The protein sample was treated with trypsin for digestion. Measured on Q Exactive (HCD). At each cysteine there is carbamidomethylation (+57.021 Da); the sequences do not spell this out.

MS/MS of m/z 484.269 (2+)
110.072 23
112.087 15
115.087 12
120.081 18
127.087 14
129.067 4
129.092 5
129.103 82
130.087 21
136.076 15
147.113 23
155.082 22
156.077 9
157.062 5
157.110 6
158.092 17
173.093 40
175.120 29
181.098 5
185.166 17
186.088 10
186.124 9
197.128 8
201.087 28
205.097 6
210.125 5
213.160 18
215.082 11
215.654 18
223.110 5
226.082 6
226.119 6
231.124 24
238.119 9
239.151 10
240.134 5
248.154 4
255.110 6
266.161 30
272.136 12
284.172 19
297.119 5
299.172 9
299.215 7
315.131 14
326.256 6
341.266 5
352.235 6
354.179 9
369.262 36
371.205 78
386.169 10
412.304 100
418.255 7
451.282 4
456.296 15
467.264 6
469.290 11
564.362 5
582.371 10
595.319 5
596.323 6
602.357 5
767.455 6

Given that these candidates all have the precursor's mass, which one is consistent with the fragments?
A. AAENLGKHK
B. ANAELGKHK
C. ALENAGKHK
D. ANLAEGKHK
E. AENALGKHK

The peptide is AENALGKHK (E). Tally of matched b and y ions: 5 for A, 6 for B, 3 for C, 5 for D and 8 for E.

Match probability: 99%
Fragment matches:
- imm. H, 110.072
- y1-H2O, 129.103
- y1-NH3, 130.087
- y1, 147.113
- a2, 173.093
- b2, 201.087
- y2-H2O, 266.161
- y2, 284.172
- b3-H2O, 297.119
- NAL internal, 299.172
- b3, 315.131
- b4, 386.169
- y4-H2O, 451.282
- y4, 469.290
- y5, 582.371
- y7, 767.455